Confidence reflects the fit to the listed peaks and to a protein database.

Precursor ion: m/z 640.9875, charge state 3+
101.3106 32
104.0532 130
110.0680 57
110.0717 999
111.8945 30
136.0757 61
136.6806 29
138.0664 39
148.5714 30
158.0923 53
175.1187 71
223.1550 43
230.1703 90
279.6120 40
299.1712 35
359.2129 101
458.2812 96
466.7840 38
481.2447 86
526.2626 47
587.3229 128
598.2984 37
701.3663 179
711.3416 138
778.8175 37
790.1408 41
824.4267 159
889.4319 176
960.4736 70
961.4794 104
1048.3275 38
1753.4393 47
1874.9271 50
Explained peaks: 104.0532 Imm-M | 110.0717 Imm-H | 136.0757 Imm-Y | 158.0923 y1-NH3 | 175.1187 y1 | 230.1703 cleaved tag | 299.1712 int LNA | 359.2129 b1 | 458.2812 b2 | 481.2447 y8²⁺ | 526.2626 y4 | 587.3229 b3 | 701.3663 b4 | 711.3416 y6 | 824.4267 y7 | 889.4319 b6 | 960.4736 b7 | 961.4794 y8
Putative peptide: [TMT6plex]-EVENMGAHLNAYSTR
Confidence in the match: very high, 99%
Also possible: none in contention
PTMs: a TMT 6/10/11-plex tag on the N-terminus
Mass error: +2.3 ppm
Intensity explained: 82%
Species: Oryctolagus cuniculus
Measured neutral mass: 1919.941 Da
Order taken from the database: M5-G6, N10-A11, Y12-T14

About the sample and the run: The specimen is from Oryctolagus cuniculus. Sample conditions: strain: New Zealand White; material: left ventricular myocardium; tmt channels: daunorubicin-treated and saline control, 3 animals each. The protein sample was treated with trypsin for digestion. MS instrument: Q Exactive | fragmentation: HCD.